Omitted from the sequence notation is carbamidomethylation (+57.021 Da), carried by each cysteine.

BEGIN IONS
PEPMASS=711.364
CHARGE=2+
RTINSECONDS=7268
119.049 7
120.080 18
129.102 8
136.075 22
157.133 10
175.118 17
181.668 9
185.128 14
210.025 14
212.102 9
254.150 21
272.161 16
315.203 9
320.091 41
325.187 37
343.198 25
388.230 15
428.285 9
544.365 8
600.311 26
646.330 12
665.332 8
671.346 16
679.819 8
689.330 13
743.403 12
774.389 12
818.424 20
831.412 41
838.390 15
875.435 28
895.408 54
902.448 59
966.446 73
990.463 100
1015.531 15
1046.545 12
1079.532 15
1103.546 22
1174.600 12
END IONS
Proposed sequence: LASAIAGGAPM(ox)YQR (prob. 0.99)
PTMs: oxidation on M11
Molecular formula: C61H100N18O19S
Calculated monoisotopic mass: 1420.7133 Da
Explained intensity: 53%
Bonds covered: 7 of 13
Protein's organism: Mycobacterium tuberculosis
Interpreted peaks: 136.075 (imm(Y)) | 157.133 (a2) | 175.118 (y1) | 185.128 (b2) | 254.150 (b3-H2O) | 272.161 (b3) | 315.203 (a4) | 325.187 (b4-H2O) | 343.198 (b4) | 646.330 (y5-CH4SO) | 774.389 (y7-CH4SO) | 831.412 (y8-CH4SO) | 838.390 (y7) | 895.408 (y8) | 902.448 (y9-CH4SO) | 966.446 (y9) | 1015.531 (y10-CH4SO) | 1079.532 (y10)

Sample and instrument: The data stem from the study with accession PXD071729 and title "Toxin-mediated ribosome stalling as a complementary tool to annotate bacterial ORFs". Material from Mycobacterium tuberculosis H37Rv was analysed. The digest was prepared with trypsin. Instrument: Orbitrap Eclipse.